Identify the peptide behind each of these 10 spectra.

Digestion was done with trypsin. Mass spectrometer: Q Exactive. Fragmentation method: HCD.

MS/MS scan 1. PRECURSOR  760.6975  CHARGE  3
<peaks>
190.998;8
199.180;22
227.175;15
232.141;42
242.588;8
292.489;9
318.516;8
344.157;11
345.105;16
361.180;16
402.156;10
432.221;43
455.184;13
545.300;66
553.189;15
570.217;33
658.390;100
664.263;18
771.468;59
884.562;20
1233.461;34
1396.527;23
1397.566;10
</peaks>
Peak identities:
- y6, 658.390
- y5, 545.300
- y7, 771.468
- y4, 432.221
- y2, 232.141
- b12, 1233.461
- b13, 1396.527
- int. LI-28, 199.180
- y8, 884.562
- int. NDD, 345.105
- y3, 361.180
- int. LI, 227.175
- y3-17, 344.157
Candidate peptides:
1) TGPGDFDAQNDDYLILLAEGR (0.90)
Calculated monoisotopic mass: 2279.0706 Da

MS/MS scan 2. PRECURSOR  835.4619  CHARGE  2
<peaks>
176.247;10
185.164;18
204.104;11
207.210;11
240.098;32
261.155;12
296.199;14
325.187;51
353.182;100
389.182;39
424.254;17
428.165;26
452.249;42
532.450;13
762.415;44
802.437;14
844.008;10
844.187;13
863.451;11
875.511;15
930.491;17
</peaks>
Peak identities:
- b3, 353.182
- a3, 325.187
- y6, 762.415
- b4, 452.249
- int. PYQ, 389.182
- b2, 240.098
- a4, 424.254
- y2, 261.155
Candidate peptides:
1) [Gln->pyro-Glu]-QQIVITELPYQLNK (0.90)
Calculated monoisotopic mass: 1668.9087 Da

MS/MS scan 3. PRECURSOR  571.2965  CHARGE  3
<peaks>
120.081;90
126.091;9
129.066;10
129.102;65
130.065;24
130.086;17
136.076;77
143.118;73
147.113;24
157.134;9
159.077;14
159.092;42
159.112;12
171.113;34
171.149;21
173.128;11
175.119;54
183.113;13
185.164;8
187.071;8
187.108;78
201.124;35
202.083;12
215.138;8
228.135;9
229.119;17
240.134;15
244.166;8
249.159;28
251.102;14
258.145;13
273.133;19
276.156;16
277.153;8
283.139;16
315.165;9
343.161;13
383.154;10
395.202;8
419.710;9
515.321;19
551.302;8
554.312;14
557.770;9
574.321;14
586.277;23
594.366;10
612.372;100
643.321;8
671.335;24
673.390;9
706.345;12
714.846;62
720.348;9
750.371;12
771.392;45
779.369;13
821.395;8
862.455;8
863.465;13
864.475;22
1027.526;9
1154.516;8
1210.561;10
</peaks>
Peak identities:
- F immonium, 120.081
- Y immonium, 136.076
- a2, 143.118
- y13^2, 714.846
- y1, 175.119
- y14^2, 771.392
- b2, 171.113
- y12^2, 671.335
- y10^2, 586.277
- y4^2, 276.156
- int. ISG-18, 240.134
- int. ISG, 258.145
- y13-17^2, 706.345
- y9^2, 557.770
- int. GLG, 228.135
- y7^2, 419.710
- y6-17, 720.348
- int. SGLG, 315.165
- y4, 551.302
- y10-17, 1154.516
- y7-17, 821.395
- y3, 395.202
Candidate peptides:
1) AVISGLGFETADRYGR (0.99)
Calculated monoisotopic mass: 1710.8689 Da

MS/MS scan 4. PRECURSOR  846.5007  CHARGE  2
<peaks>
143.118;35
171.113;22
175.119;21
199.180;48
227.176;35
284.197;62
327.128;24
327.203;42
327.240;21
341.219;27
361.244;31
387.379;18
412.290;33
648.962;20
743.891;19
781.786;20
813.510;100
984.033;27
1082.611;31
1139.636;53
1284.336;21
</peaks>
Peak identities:
- y7, 813.510
- b3, 284.197
- y11, 1139.636
- a2, 199.180
- int. GLGV, 327.203
- int. IG-28, 143.118
- b2, 227.176
- y10, 1082.611
- y3, 361.244
- int. IGLG, 341.219
- int. GPGD, 327.128
- int. IG, 171.113
Candidate peptides:
1) LIGLGVGPGDPELITLK (0.90)
Calculated monoisotopic mass: 1690.9869 Da

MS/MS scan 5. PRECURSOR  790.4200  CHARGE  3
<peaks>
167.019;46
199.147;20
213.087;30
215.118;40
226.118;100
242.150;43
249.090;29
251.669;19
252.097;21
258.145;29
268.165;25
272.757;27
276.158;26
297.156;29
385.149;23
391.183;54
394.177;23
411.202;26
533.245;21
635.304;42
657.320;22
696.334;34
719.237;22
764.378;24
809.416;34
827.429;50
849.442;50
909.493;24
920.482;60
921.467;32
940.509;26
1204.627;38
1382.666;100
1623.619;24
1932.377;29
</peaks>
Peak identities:
- y8, 920.482
- y3, 391.183
- b9, 827.429
- y7, 849.442
- int. GAI, 242.150
- y5, 635.304
- y11, 1204.627
- b8-18, 696.334
- b9-18, 809.416
- int. PQA, 297.156
- y2-18, 258.145
- b10, 940.509
- y2, 276.158
- int. PQAN, 411.202
Candidate peptides:
1) GLTGEQGAIIPQANVATLMLDEK (0.90)
Calculated monoisotopic mass: 2368.2308 Da

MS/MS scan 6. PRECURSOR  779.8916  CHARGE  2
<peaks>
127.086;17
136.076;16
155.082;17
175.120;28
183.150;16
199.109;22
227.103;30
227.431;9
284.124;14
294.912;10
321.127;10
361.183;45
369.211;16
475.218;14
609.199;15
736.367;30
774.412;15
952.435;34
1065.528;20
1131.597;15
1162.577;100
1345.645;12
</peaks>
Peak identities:
- y10, 1162.577
- y3, 361.183
- y8, 952.435
- int. PE, 227.103
- y6, 736.367
- y1, 175.120
- int. PE-28, 199.109
- y9, 1065.528
- int. GP-28, 127.086
- int. GP, 155.082
- int. GPE, 284.124
Candidate peptides:
1) LGPEPLTDLFDGER (0.90)
Calculated monoisotopic mass: 1557.7675 Da

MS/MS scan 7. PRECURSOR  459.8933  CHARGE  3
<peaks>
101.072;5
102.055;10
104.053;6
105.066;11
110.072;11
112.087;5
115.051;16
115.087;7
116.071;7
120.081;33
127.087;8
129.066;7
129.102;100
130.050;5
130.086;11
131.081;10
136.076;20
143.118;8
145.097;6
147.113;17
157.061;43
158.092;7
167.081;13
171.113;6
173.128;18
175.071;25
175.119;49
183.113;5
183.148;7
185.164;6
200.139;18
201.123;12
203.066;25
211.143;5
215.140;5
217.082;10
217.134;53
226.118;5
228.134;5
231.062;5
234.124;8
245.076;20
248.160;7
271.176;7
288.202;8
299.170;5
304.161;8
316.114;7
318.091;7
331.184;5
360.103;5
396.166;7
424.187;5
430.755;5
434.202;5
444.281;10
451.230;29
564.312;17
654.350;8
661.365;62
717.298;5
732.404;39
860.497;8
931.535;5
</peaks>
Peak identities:
- y5, 661.365
- y1, 175.119
- y6, 732.404
- F immonium, 120.081
- y3, 451.230
- a2, 175.071
- b2, 203.066
- y4, 564.312
- E immonium, 102.055
- y7, 860.497
- y2, 304.161
- int. DEA, 316.114
- y1-17, 158.092
- int. AKA, 271.176
- b3, 318.091
- y5^2, 331.184
- int. DDE, 360.103
- y7^2, 430.755
- y8, 931.535
- y3-17, 434.202
- b7, 717.298
- R-17 immonium, 112.087
- y3^2, 226.118
Candidate peptides:
1) SDDEAKAPLFER (0.99)
Calculated monoisotopic mass: 1376.6572 Da

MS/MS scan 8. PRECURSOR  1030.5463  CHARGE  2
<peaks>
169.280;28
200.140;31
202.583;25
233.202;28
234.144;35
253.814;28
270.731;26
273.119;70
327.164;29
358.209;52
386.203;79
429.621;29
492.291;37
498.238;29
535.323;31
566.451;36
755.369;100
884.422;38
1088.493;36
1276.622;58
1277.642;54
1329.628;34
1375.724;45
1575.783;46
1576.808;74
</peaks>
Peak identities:
- y7, 755.369
- b4, 386.203
- b3, 273.119
- y12, 1276.622
- a4, 358.209
- y13, 1375.724
- y8, 884.422
- y2, 234.144
Candidate peptides:
1) GTNLVTVVGVHVEPFGGYSK (0.90)
Calculated monoisotopic mass: 2059.0738 Da

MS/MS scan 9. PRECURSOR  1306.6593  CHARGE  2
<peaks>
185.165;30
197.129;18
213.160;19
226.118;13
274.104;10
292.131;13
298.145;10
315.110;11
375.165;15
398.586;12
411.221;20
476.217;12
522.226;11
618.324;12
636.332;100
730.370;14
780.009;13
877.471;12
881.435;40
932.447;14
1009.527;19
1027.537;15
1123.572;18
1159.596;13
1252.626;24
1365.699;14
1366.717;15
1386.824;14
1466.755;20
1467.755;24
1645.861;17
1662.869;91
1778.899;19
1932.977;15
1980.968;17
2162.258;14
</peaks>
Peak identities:
- y5, 636.332
- y15, 1662.869
- y8, 881.435
- a2, 185.165
- y13 isotope, 1467.755
- y11, 1252.626
- y13, 1466.755
- y3, 411.221
- b2, 213.160
- y9, 1009.527
- y10, 1123.572
- int. PV, 197.129
- y15-17, 1645.861
- b9-18, 932.447
- y12, 1365.699
- int. PQ, 226.118
- int. SGF, 292.131
- y5-18, 618.324
- int. ESG, 274.104
Candidate peptides:
1) LVESGFTTDPVTIENKGSTPQTYK (0.90)
Calculated monoisotopic mass: 2611.3017 Da

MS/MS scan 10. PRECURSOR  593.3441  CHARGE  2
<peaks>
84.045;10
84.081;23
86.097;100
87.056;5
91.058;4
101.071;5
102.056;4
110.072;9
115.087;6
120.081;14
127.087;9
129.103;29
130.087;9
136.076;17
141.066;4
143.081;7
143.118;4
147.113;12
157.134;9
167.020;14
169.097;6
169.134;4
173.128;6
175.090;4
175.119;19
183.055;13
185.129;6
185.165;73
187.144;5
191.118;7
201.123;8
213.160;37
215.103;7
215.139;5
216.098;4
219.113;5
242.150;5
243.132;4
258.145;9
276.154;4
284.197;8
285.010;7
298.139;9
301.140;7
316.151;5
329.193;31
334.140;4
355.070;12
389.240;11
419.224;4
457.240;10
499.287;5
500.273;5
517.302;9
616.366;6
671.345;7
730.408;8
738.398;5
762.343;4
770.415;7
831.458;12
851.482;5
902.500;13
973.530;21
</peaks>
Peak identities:
- L/I immonium, 86.097
- a2, 185.165
- b2, 213.160
- y1-18, 129.103
- K-17 immonium, 84.081
- y9, 973.530
- y8, 902.500
- y7, 831.458
- y1, 147.113
- y3, 389.240
- E-18 immonium, 84.045
- y4, 517.302
- y1-17, 130.087
- int. LA-28, 157.134
- y2-18, 258.145
- y6, 730.408
- b3, 284.197
- int. AA, 143.081
- int. LA, 185.129
- int. AA-28, 115.087
- y5, 616.366
- y4-17, 500.273
- int. LE-28, 215.139
- Q immonium, 101.071
- y4-18, 499.287
- int. QL, 242.150
- N immonium, 87.056
- E immonium, 102.056
- int. TN, 216.098
- int. LE, 243.132
- y2, 276.154
Candidate peptides:
1) VLAATNVQLEK (0.99)
Calculated monoisotopic mass: 1184.6765 Da